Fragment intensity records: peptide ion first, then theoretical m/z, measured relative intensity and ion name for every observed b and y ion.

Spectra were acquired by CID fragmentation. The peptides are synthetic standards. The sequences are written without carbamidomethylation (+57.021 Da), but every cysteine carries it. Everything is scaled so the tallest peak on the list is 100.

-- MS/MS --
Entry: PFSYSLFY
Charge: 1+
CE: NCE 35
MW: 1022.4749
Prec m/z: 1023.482
Mz: 329.150 intensity: 3 annotation: y2
Mz: 332.160 intensity: 11 annotation: b3
Mz: 495.224 intensity: 8 annotation: b4
Mz: 529.266 intensity: 3 annotation: y4
Mz: 582.256 intensity: 13 annotation: b5
Mz: 692.329 intensity: 6 annotation: y5
Mz: 695.340 intensity: 32 annotation: b6
Mz: 779.361 intensity: 21 annotation: y6
Mz: 842.408 intensity: 100 annotation: b7
Mz: 926.429 intensity: 5 annotation: y7

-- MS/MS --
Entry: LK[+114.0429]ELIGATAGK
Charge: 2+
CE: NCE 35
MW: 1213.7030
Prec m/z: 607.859
Mz: 204.134 intensity: 3 annotation: y2
Mz: 252.642 intensity: 11 annotation: y6^2+
Mz: 275.171 intensity: 6 annotation: y3
Mz: 356.229 intensity: 18 annotation: b2
Mz: 376.219 intensity: 11 annotation: y4
Mz: 447.256 intensity: 6 annotation: y5
Mz: 470.777 intensity: 2 annotation: b8^2+
Mz: 485.272 intensity: 24 annotation: b3
Mz: 504.278 intensity: 61 annotation: y6
Mz: 551.317 intensity: 39 annotation: y10^2+
Mz: 598.356 intensity: 52 annotation: b4
Mz: 617.362 intensity: 19 annotation: y7
Mz: 711.440 intensity: 29 annotation: b5
Mz: 730.446 intensity: 31 annotation: y8
Mz: 768.461 intensity: 5 annotation: b6
Mz: 839.499 intensity: 9 annotation: b7
Mz: 859.488 intensity: 100 annotation: y9
Mz: 940.546 intensity: 5 annotation: b8
Mz: 1011.583 intensity: 6 annotation: b9
Mz: 1068.605 intensity: 5 annotation: b10
Mz: 1101.626 intensity: 1 annotation: y10

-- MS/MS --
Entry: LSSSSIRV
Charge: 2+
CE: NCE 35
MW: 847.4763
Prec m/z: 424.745
Mz: 201.123 intensity: 39 annotation: b2
Mz: 274.187 intensity: 6 annotation: y2
Mz: 288.155 intensity: 1 annotation: b3
Mz: 324.687 intensity: 5 annotation: y6^2+
Mz: 366.206 intensity: 18 annotation: b7^2+
Mz: 368.203 intensity: 2 annotation: y7^2+
Mz: 375.187 intensity: 11 annotation: b4
Mz: 387.271 intensity: 12 annotation: y3
Mz: 462.219 intensity: 4 annotation: b5
Mz: 474.303 intensity: 17 annotation: y4
Mz: 561.336 intensity: 17 annotation: y5
Mz: 575.304 intensity: 1 annotation: b6
Mz: 648.367 intensity: 100 annotation: y6
Mz: 731.405 intensity: 22 annotation: b7
Mz: 735.400 intensity: 18 annotation: y7

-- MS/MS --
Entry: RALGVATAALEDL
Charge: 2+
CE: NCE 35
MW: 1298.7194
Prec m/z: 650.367
Mz: 228.146 intensity: 4 annotation: b2
Mz: 247.129 intensity: 8 annotation: y2
Mz: 284.682 intensity: 3 annotation: b6^2+
Mz: 335.206 intensity: 2 annotation: b7^2+
Mz: 341.230 intensity: 5 annotation: b3
Mz: 370.724 intensity: 4 annotation: b8^2+
Mz: 376.171 intensity: 9 annotation: y3
Mz: 398.251 intensity: 3 annotation: b4
Mz: 406.243 intensity: 13 annotation: b9^2+
Mz: 462.785 intensity: 21 annotation: b10^2+
Mz: 489.255 intensity: 16 annotation: y4
Mz: 497.319 intensity: 19 annotation: b5
Mz: 527.306 intensity: 36 annotation: b11^2+
Mz: 560.293 intensity: 20 annotation: y5
Mz: 568.357 intensity: 25 annotation: b6
Mz: 584.820 intensity: 100 annotation: b12^2+
Mz: 631.330 intensity: 48 annotation: y6
Mz: 669.404 intensity: 11 annotation: b7
Mz: 732.377 intensity: 9 annotation: y7
Mz: 740.441 intensity: 26 annotation: b8
Mz: 803.415 intensity: 16 annotation: y8
Mz: 811.478 intensity: 53 annotation: b9
Mz: 902.483 intensity: 3 annotation: y9
Mz: 924.562 intensity: 39 annotation: b10
Mz: 959.504 intensity: 4 annotation: y10
Mz: 1053.605 intensity: 24 annotation: b11
Mz: 1072.589 intensity: 2 annotation: y11
Mz: 1168.632 intensity: 6 annotation: b12